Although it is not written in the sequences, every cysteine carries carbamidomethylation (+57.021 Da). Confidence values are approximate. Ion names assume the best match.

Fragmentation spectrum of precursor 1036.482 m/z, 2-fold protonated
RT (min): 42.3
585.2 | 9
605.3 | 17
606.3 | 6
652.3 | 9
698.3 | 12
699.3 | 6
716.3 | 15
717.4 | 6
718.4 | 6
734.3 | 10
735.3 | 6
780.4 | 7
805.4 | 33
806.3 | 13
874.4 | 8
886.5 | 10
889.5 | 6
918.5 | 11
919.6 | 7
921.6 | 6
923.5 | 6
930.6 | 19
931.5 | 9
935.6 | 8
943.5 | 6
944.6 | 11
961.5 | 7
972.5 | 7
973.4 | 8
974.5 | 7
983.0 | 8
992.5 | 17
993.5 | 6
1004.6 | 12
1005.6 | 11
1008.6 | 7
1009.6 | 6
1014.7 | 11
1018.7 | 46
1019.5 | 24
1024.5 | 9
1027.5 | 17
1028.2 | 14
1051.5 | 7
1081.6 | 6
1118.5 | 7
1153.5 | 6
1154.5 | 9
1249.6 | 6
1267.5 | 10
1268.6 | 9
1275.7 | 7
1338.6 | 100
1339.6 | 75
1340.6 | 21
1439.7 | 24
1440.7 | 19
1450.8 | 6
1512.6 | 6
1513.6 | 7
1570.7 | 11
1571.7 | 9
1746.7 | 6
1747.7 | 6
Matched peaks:
y5: 605.3
y6 +L: 718.4
y7 +S: 805.4
y8 +I: 918.5
y9 +Y: 1081.6
y11 +PC: 1338.6
y12 +T: 1439.7
y13 +M: 1570.7
y16++ +STE: 944.6
b7: 734.3
b10 +PCY: 1154.5
b11 +I: 1267.5
b7-H2O: 716.3
b9-H2O: 973.4
b11-H2O: 1249.6
precursor-H2O++: 1027.5
y5 iso1: 606.3
b7-H2O iso1: 717.4
y7 iso1: 806.3
y8 iso1: 919.6
b11 iso1: 1268.6
y11 iso1: 1339.6
y12 iso1: 1440.7
y13 iso1: 1571.7
Candidate peptides:
1. ALSTEMTPCYISLSEDVR 90%
Modifications: only the fixed ones; Formula: C87H142N22O32S2; Bonds covered: 9 of 17; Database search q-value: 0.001; Precursor neutral mass: 2070.949 Da

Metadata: Recorded for this sample: run type: standard; material: synthetic tryptic peptide pool. Instrument used: Orbitrap Fusion ETD. Fragmentation used: CID. MS2 resolution: low (0.5 m/z tolerance). Origin: chemical peptide synthesis.